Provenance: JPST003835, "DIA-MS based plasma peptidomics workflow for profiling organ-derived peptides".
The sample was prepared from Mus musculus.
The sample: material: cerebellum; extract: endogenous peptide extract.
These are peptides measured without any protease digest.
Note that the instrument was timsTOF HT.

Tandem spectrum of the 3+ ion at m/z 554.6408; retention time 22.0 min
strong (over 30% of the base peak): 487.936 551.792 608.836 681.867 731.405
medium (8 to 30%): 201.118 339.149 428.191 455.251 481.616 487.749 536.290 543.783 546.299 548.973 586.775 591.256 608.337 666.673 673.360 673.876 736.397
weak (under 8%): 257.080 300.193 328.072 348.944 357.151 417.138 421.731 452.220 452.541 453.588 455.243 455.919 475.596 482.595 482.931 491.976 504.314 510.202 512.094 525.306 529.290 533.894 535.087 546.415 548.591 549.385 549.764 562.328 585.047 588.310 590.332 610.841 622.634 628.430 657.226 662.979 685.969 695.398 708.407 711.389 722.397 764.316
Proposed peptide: SIVFIKNRLYANSH
Confidence in the match: 99%
Modified residues: none; Molecular formula: C76H120N22O20; Calculated monoisotopic mass: 1660.9049 Da; Precursor mass error: -2.6 ppm; Share of listed intensity explained: 51%; Backbone bonds with an ion: 8 of 13; Protein match: Eukaryotic translation elongation factor 1 epsilon-1 (Eef1e1, Q9D1M4); Location: 161-174; Residues the ladder does not order: S1-I2, N7-L9, N12-H14
Matched peaks: 357.15 y3 | 428.19 y4 | 591.26 y5 | 487.75 y8^2+ | 551.79 y9^2+ | 608.34 y10^2+ | 681.87 y11^2+ | 731.41 y12^2+ | 487.94 y12^3+ | 300.19 b3 | 673.36 y11-NH3^2+ | 722.40 y12-H2O^2+ | 548.97 prec-NH3^3+